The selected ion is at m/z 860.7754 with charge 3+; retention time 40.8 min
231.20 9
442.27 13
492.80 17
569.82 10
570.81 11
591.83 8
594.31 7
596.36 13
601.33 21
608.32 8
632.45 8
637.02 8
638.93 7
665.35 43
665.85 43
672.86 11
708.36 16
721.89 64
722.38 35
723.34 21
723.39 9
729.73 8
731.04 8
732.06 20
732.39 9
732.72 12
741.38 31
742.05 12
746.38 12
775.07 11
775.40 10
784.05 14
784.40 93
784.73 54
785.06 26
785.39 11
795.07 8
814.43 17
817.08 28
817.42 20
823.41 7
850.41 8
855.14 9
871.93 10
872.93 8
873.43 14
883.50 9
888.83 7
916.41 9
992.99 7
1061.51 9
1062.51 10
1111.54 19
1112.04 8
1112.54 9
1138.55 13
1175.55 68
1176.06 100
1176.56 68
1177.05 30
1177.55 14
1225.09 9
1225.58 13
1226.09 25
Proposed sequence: INDKEAIVTSEELGQDLEHVEVL (99%)
Modified residues: none | Chemical formula: C111H182N28O42 | Calculated mass: 2579.2966 Da | Mass error: +3.0 ppm | Bonds covered: 11 of 22 | Protein: Spectrin alpha chain, non-erythrocytic 1 (SPTAN1, Q13813) | Taxon: Homo sapiens | Measured neutral mass: 2579.304 Da | Stretches of unproven order: N2-I7, S10-E12, G14-Q15, L17-E18, V20-E21, V22-L23
Peak identities: b21++ at 1176.06, b7+ at 784.40, b13++ at 721.89, b12++ at 665.35, b20+++ or b14-H2O++ at 741.38, b9++ at 492.80, b15++ at 814.43, y5+ at 596.36, y10+ at 1138.55, b16++ at 871.93, y10++ at 569.82, b8+ at 883.50, y2+ at 231.20, b22++ or y22-H2O++ at 1225.09, b19++ at 1061.51, prec-H2O+++ at 855.14, b11-H2O++ at 591.83, y22+++ at 823.41, b18++ at 992.99

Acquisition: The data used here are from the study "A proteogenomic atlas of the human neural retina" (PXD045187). Species: Homo sapiens. Sample details: material: neural retina; clinical group: healthy (no visual impairment). Peptides were generated by digestion with chymotrypsin. Note that the instrument was timsTOF Pro 2. MS2 resolution: low (0.5 m/z tolerance).